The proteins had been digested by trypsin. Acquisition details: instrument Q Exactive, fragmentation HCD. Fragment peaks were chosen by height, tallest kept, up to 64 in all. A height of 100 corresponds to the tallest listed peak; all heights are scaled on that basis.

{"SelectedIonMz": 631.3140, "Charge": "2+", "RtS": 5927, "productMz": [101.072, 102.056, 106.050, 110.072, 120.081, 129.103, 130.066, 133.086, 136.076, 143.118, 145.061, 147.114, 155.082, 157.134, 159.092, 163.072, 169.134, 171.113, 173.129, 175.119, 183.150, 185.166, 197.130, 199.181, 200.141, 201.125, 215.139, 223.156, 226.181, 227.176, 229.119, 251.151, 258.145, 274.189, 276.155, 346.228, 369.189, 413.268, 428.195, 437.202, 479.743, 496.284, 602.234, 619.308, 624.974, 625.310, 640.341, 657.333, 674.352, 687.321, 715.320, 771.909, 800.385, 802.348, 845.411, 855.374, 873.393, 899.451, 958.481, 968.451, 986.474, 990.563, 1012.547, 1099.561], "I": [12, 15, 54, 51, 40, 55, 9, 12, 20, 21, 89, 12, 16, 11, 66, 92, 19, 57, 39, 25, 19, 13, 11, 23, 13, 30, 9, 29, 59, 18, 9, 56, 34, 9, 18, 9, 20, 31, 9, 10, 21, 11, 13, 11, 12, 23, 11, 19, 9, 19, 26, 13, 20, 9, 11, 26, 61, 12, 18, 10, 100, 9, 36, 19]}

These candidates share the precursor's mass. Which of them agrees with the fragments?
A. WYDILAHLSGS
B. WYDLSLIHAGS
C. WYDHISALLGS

It is C, WYDHISALLGS.

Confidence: 0.98
Marked peaks:
986.47: b8
163.07: y2
145.06: y2-H2O
159.09: immonium W
873.39: b7
171.11: int. LG
251.15: int. HI
106.05: y1
110.07: immonium H
173.13: int. IS-CO
258.15: y3-H2O
201.13: int. IS
223.16: int. HI-CO
715.32: b5
855.37: b7-H2O
199.18: int. LL-CO
143.12: int. LG-CO
136.08: immonium Y
1099.56: b9
958.48: a8
276.16: y3
227.18: int. LL
602.23: b4
968.45: b8-H2O
437.20: b7++
428.20: b7-H2O++
802.35: b6